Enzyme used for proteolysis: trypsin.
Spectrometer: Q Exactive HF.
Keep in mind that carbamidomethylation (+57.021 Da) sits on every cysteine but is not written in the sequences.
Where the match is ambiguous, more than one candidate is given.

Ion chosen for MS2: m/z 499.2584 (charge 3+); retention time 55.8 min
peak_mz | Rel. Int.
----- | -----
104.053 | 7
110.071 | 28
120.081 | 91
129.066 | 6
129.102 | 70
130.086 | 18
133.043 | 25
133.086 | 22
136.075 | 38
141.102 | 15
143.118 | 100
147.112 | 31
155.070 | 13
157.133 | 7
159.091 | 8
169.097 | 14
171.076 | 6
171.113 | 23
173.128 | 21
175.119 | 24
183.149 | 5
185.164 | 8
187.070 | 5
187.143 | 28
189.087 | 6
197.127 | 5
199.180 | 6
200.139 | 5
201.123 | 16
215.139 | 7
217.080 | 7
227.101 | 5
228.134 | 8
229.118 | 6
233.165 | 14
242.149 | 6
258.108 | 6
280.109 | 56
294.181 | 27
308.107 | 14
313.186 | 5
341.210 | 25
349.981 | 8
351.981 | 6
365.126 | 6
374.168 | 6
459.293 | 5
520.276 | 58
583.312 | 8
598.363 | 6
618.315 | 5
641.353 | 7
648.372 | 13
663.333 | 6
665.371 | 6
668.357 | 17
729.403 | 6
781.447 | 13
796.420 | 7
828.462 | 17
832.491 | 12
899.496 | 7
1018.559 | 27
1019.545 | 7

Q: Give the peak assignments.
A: [(147.112, "y1 +K"), (294.181, "y2 +F"), (520.276, "y4 +PE"), (648.372, "y5 +K"), (832.491, "y7 +AL"), (1018.559, "y9 +GE"), (583.312, "y10²⁺ +F"), (663.333, "y11²⁺ +C"), (171.113, "b2 +AV"), (129.102, "y1-H2O"), (130.086, "y1-NH3"), (143.118, "a2"), (258.108, "int GEA"), (365.126, "int CFG"), (374.168, "int PEF"), (120.081, "imm F"), (133.043, "imm C(cam)")]

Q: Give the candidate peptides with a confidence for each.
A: AVCFGEALKPEFK
Reliability: 0.99

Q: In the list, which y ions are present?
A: y1, y2, y4, y5, y7, y9, y10 and y11.

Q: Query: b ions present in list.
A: b2.